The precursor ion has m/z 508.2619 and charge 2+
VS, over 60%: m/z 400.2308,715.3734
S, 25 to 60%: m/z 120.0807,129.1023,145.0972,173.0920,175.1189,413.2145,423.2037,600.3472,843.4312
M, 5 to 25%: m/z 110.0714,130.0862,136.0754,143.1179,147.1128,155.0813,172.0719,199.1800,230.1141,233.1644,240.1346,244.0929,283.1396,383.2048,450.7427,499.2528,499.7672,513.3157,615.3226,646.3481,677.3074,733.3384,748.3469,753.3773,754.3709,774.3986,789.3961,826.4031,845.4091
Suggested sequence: ATQDSLPQR (0.99)
Modified residues: none; Molecular formula: C41H70N14O16; Precursor mass error: -0.2 ppm; Explained intensity: 60%; Backbone bonds with an ion: 6 of 8; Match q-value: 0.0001; Measured neutral mass: 1014.509 Da; Residues the ladder does not order: A1-T2, P7-Q8
Fragment matches: {"a2": 145.0972, "b2-H2O": 155.0813, "b2": 173.0920, "y1": 175.1189, "int(TQ)": 230.1141, "int(QD)": 244.0929, "b3-H2O": 283.1396, "y3-NH3": 383.2048, "y3": 400.2308, "y7-H2O²⁺": 413.2145, "parent-H2O²⁺": 499.2528, "y4": 513.3157, "y5": 600.3472, "y6": 715.3734, "y7-NH3": 826.4031, "y7": 843.4312}

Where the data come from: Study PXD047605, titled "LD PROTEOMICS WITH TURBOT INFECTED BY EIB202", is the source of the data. The sample under study is from Scophthalmus maximus. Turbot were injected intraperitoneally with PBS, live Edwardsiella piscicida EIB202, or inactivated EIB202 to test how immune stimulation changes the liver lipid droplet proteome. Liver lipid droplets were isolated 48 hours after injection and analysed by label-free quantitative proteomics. Sample details: material: liver lipid droplets; time: 48 hours post-injection; treatment: PBS injection (control). Proteins were proteolysed with trypsin. Fragmentation was carried out by HCD, with Q Exactive HF as the instrument.